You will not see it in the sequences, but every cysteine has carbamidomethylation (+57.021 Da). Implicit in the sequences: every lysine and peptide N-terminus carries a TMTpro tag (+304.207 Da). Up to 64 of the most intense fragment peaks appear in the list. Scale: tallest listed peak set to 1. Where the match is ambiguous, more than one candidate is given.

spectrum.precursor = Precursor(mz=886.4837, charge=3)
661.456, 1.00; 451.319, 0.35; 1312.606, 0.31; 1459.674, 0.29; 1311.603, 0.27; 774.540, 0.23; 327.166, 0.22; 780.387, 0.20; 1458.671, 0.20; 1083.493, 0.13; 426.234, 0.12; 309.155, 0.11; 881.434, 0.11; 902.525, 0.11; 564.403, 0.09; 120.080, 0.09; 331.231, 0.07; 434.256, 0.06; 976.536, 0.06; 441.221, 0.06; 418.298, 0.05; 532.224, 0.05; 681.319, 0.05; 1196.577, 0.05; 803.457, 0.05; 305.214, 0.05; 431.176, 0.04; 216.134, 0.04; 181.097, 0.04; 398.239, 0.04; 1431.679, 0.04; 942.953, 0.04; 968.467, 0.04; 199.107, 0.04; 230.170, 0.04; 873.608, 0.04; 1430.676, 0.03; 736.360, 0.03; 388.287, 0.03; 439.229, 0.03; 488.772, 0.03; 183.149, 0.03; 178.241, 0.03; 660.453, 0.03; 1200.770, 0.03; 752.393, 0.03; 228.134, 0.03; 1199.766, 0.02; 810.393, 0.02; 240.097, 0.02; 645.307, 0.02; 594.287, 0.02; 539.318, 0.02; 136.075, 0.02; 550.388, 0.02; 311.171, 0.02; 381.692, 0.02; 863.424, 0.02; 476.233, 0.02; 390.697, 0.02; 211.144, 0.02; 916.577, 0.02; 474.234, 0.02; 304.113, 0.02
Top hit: ECSVTSDLDFPTQVIPLK
Match confidence: secure
Chemical formula: C106[13C]14H195N23[15N]4O37S
Precursor mass error: +0.5 ppm
Organism: Homo sapiens
Fragment ions: y1 451.319, y2 564.403, y3 661.456, y3^2 331.231, y4 774.540, y5 873.608, y8 1199.766, b1 434.256, b2 594.287, b3 681.319, b4 780.387, b5 881.434, b6 968.467, b7 1083.493, b8 1196.577, b9 1311.603, b10 1458.671, b5-18 863.424, a4 752.393, a10 1430.676, internal PT-18 181.097, internal IP-28 183.149, internal PT 199.107, internal IP 211.144, internal QV 228.134, internal TSD 304.113, internal PTQ-18 309.155, internal PTQ 327.166, internal PTQV 426.234, internal SDLD 431.176, internal FPTQ 474.234, internal PTQVI 539.318, imm. F 120.080, cleaved tag 305.214, y8 iso1 1200.770, b9 iso1 1312.606, a10 iso1 1431.679, b10 iso1 1459.674

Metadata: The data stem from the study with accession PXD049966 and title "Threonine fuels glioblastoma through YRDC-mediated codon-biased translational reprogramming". Derived from Homo sapiens. Cell pellets lysed in NP-40 buffer with protease and phosphatase inhibitors; 50 µg protein trypsin-digested, TMTpro labelled, fractionated, and analysed on an Orbitrap Fusion Lumos with MS2 acquisition. Recorded for this sample: strain: GSC456; material: glioblastoma stem cells; health: glioblastoma; fraction: 04. Digest: trypsin. Mass spectrometer Orbitrap Fusion Lumos, fragmentation HCD.